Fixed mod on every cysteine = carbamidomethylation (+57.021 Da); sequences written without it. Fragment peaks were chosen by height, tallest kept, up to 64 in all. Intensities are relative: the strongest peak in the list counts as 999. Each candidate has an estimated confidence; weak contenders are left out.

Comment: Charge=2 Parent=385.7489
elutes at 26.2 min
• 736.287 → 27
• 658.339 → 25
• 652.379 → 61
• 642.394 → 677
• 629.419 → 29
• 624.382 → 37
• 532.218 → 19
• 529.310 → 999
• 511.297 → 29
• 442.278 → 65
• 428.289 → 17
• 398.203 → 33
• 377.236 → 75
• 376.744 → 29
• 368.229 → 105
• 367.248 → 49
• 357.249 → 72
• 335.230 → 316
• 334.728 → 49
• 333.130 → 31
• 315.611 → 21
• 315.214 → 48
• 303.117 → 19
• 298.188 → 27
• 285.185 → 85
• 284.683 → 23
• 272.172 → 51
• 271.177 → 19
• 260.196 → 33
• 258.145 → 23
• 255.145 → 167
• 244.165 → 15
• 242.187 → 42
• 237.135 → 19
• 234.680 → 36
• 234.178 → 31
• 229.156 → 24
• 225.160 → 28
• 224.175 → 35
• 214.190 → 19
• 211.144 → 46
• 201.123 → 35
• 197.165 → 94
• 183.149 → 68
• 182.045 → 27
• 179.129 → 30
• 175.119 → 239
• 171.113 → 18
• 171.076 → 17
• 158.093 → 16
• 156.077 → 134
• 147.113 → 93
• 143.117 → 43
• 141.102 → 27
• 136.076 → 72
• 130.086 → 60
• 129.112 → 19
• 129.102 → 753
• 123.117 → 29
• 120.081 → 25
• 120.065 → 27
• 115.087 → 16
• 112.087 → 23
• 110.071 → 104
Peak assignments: immonium R-NH3 (112.087) | immonium R (129.112) | internal GL-CO (143.117) | y1-NH3+ (158.093) | internal GL (171.113) | y1+ (175.119) | internal LP-CO (183.149) | internal LS (201.123) | internal LP (211.144) | a2+ (214.190) | b2-H2O+ (224.175) | b2-NH3+ (225.160) | b2+ (242.187) | y2-NH3+ (255.145) | internal LSG (258.145) | y2+ (272.172) | y3-H2O+ (367.248) | b4-H2O+ (368.229) | parent-H2O++ (376.744) | parent-NH3++ (377.236) | y4+ (442.278) | y5-H2O+ (511.297) | y5+ (529.310) | y6-H2O+ (624.382) | y6+ (642.394)
Best hit: KLSGLPR - 0.99
Mods: none
Error: +2.9 ppm
Matched intensity: 53%
Protein: L-lactate dehydrogenase A chain (ldha, Q9PVK5)
Precursor neutral mass: 769.483 Da
Termini: one end was not made by the enzyme
Order not shown by the fragments: G4-L5

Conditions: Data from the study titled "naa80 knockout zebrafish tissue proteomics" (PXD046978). Organism: Danio rerio. Conditions of this sample: material: gut; genotype: wild type. Cleavage enzyme: trypsin. How were the spectra acquired? On Orbitrap Exploris 480, using HCD.